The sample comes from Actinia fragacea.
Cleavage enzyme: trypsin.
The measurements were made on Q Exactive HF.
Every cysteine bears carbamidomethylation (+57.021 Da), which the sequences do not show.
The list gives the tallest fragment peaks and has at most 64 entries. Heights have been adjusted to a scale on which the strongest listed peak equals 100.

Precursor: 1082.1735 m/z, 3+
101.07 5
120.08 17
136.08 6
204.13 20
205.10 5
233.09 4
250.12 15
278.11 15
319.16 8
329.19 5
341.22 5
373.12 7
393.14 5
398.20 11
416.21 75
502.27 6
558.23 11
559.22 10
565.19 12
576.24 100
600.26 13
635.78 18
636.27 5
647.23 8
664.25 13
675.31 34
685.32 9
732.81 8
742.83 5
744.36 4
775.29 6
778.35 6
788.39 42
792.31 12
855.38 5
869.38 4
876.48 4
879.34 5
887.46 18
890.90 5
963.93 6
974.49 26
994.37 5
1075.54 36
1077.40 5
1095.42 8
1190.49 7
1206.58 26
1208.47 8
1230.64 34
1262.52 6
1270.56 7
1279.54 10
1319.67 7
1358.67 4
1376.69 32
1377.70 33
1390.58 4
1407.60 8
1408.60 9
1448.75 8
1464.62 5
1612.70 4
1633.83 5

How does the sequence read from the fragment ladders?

The precursor m/z of 1082.1735 at charge 3+ translates to a neutral mass of 3243.499 Da.

Reading the y ions from the C-terminus, with water plus a proton (19.018) as the start:
y2 204.13: +185.11 = a gap that could be G + K
y3 319.16: +115.03 = D
y4 416.21: +97.05 = P
y5 576.24: +160.03 = C(+57.02)
y6 675.31: +99.07 = V
y7 788.39: +113.08 = L/I
y8 887.46: +99.07 = V
y9 974.49: +87.03 = S
y10 1075.54: +101.05 = T
y11 1206.58: +131.04 = M
y12 1319.67: +113.09 = L/I
y13 1376.69: +57.02 = G
y(n) 1633.83: +257.14 = a gap that could be E + K, or R + T
Final y -> MH+: 1610.68 = an unresolved gap

Series: b; read from: N-terminus; start: a proton (1.007):
b2 278.11: +277.10 = a gap that could be N + Y
b3 393.14: +115.03 = D
b5 565.19: +172.05 = a gap that could be D + G
b6 664.25: +99.06 = V
b7 792.31: +128.06 = Q
b8 879.34: +87.03 = S
b9 994.37: +115.03 = D
b10 1095.42: +101.05 = T
b12 1279.54: +184.12 = a gap that could be A + L/I
b13 1407.60: +128.06 = Q
b14 1464.62: +57.02 = G

Given the precursor mass, the b ion at 1464.62 and the y ion at 1633.83 break bonds that are 147.06 apart: F

Sequence with mass gaps: <gap 277.10>D<gap 172.05>VQSDT<gap 184.12>QGF<gap 257.14>GLMTSVLVCPD<gap 185.11>. Leu and Ile weigh the same, so both are written L.

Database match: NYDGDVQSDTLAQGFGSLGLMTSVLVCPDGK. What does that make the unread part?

NY accounts for the 277.10 gap (calc. 277.106).
GD accounts for the 172.05 gap (calc. 172.048).
LA accounts for the 184.12 gap (calc. 184.121).
GSL accounts for the 257.14 gap (calc. 257.138).
GK accounts for the 185.11 gap (calc. 185.116).
Total: 3243.506 Da calculated, 3243.499 Da from the precursor.

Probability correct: 99%
Marked peaks: 204.13 is y2; 319.16 is y3; 416.21 is y4; 576.24 is y5; 675.31 is y6; 788.39 is y7; 887.46 is y8; 974.49 is y9; 1075.54 is y10; 1206.58 is y11; 1319.67 is y12; 1376.69 is y13; 1633.83 is y16; 278.11 is b2; 393.14 is b3; 565.19 is b5; 664.25 is b6; 792.31 is b7; 879.34 is b8; 994.37 is b9; 1095.42 is b10; 1279.54 is b12; 1407.60 is b13; 1464.62 is b14; 398.20 is y4-H2O; 558.23 is y5-H2O; 559.22 is y5-NH3; 1358.67 is y13-H2O; 647.23 is b6-NH3; 775.29 is b7-NH3; 1077.40 is b10-H2O; 1190.49 is b11-H2O; 1262.52 is b12-NH3; 250.12 is a2; 205.10 is int(GF); 233.09 is int(MT); 373.12 is int(CPD); 101.07 is Q immonium; 120.08 is F immonium; 136.08 is Y immonium; 1377.70 is y13 isotope; 1408.60 is b13 isotope